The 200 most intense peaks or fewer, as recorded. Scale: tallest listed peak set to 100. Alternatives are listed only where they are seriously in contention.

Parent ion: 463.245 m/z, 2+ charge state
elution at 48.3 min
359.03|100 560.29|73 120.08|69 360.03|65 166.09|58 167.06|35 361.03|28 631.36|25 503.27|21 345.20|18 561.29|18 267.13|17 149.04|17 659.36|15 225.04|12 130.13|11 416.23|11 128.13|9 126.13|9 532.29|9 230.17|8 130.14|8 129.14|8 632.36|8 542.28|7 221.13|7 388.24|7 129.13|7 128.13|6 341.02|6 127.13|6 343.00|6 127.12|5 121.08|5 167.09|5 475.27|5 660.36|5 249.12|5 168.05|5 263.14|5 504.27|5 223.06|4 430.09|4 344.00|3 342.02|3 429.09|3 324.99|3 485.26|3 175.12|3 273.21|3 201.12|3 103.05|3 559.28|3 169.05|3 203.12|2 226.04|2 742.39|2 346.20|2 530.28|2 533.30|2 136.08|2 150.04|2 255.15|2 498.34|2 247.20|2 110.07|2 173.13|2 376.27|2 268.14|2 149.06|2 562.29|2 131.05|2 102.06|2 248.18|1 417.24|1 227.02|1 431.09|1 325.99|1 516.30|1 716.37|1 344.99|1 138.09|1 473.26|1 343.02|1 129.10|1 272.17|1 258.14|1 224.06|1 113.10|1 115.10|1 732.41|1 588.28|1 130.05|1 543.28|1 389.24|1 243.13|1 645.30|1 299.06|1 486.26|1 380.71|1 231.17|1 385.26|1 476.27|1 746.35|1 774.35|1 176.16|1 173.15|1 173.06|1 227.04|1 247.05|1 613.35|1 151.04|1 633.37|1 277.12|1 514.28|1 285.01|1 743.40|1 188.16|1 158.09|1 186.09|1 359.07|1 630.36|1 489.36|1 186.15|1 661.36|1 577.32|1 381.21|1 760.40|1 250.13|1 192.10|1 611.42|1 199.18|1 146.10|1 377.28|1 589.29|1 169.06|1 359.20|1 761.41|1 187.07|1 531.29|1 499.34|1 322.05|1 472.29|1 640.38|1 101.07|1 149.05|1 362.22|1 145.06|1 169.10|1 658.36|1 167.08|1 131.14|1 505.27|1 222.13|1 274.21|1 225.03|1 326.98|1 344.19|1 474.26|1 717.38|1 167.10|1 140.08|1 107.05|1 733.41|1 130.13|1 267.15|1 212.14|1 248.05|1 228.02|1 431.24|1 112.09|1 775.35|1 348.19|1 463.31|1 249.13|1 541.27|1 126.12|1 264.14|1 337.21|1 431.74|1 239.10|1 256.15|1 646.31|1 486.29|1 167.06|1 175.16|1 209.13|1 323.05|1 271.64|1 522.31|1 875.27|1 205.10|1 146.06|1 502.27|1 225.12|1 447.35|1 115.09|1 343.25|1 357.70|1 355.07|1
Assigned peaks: 166.09 is y1+ +F | 267.13 is y2+ +T | 345.20 is b1+ +[TMT6plex]-D | 416.23 is b2+ +A | 503.27 is b3+ +S | 560.29 is b4+ +G | 659.36 is b5+ +V | 760.40 is b6+ +T | 249.12 is y2-H2O+ | 348.19 is y3-H2O+ | 485.26 is b3-H2O+ | 542.28 is b4-H2O+ | 742.39 is b6-H2O+ | 388.24 is a2+ | 475.27 is a3+ | 532.29 is a4+ | 631.36 is a5+ | 732.41 is a6+ | 145.06 is SG internal | 173.13 is VT-CO internal | 201.12 is VT internal | 258.14 is GVT internal | 120.08 is F immonium | 230.17 is tag ion | 126.12 is tag reporter | 126.13 is tag reporter | 127.12 is tag reporter | 127.13 is tag reporter | 128.13 is tag reporter | 128.13 is tag reporter | 129.13 is tag reporter | 129.14 is tag reporter | 130.13 is tag reporter | 130.13 is tag reporter | 130.14 is tag reporter | 131.14 is tag reporter | 121.08 is F immonium iso1 | 231.17 is tag ion iso1 | 250.13 is y2-H2O+ iso1 | 268.14 is y2+ iso1 | 346.20 is b1+ iso1 | 389.24 is a2+ iso1 | 417.24 is b2+ iso1 | 476.27 is a3+ iso1 | 486.26 is b3-H2O+ iso1 | 504.27 is b3+ iso1 | 505.27 is b3+ iso2 | 533.30 is a4+ iso1 | 543.28 is b4-H2O+ iso1 | 561.29 is b4+ iso1 | 562.29 is b4+ iso2 | 632.36 is a5+ iso1 | 633.37 is a5+ iso2 | 660.36 is b5+ iso1 | 661.36 is b5+ iso2 | 733.41 is a6+ iso1 | 743.40 is b6-H2O+ iso1 | 761.41 is b6+ iso1
Rank 1: [TMT6plex]-DASGVTF
How sure: almost certain
Modified residues: a TMT 6/10/11-plex tag on the N-terminus; Molecular formula: C38[13C]4H65N8[15N]O14; Matched intensity: 54%; Bonds covered: 6 of 6; Protein match: Immunoglobulin heavy constant alpha 1 (IGHA1, P01876); Specificity: one end was not made by the enzyme; Order not shown by the fragments: none

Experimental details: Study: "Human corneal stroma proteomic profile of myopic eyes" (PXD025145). Sample species: Homo sapiens. Sample details: run type: fraction series; material: corneal stroma tissue (surgical lenticule); clinical group: myopia; tmt channels: low myopia (3 pools) and high myopia (3 pools); fraction: fraction 2. Proteins were digested with trypsin. Fragmentation: HCD; instrument: Q Exactive.